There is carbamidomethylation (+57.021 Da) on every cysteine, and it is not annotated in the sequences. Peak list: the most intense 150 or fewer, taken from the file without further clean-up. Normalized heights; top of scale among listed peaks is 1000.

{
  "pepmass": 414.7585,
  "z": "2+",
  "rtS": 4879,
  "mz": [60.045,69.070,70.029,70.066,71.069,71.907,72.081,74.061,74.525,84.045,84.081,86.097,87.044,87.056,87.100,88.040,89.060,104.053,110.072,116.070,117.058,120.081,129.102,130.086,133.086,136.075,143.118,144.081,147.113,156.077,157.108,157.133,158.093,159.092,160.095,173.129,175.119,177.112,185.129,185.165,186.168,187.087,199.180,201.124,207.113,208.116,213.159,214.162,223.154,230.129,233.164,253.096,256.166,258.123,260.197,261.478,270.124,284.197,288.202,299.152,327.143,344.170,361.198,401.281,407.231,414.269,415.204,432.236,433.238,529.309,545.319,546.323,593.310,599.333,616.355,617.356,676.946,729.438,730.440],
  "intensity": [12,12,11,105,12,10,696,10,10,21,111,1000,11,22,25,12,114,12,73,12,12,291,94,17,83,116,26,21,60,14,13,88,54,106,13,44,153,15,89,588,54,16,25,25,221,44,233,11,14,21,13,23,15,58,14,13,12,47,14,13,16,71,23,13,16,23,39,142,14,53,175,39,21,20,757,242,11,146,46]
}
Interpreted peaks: 86.097 imm. L/I, 616.355 y5, 72.081 imm. V, 185.165 a2, 617.356 y5 isotope, 213.159 b2, 545.319 y4, 175.119 y1, 729.438 y6, 432.236 y3, 159.092 imm. W, 185.129 internal-LA, 157.133 internal-LA-28, 344.170 y2-17, 258.123 internal-AW, 186.168 a2 isotope, 158.093 y1-17, 284.197 b3, 730.440 y6 isotope, 546.323 y4 isotope, 87.100 imm. L/I isotope, 361.198 y2, 230.129 internal-AW-28, 599.333 y5-17, 256.166 internal-ALA, 433.238 y3 isotope, 157.108 y1-18, 160.095 imm. W isotope, 214.162 b2 isotope
Peptide call: VLALAWR
Conf.: secure
Also possible: none
PTMs: none; Formula: C40H65N11O8; Error: +0.8 ppm; Bonds covered: 6 of 6; Source protein: Cation-transporting ATPase (MEDL_62398, A0A8S3V981); Position in protein: 679-685

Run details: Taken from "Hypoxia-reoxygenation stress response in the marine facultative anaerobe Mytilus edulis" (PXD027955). Organism(s): Mytilus edulis. Experimental condition: material: digestive gland mitochondria; extract: phosphoprotein enrichment; treatment: hypoxia-reoxygenation (10 min anoxia, 15 min reoxygenation). Proteins were proteolysed with trypsin. Instrument | Q Exactive.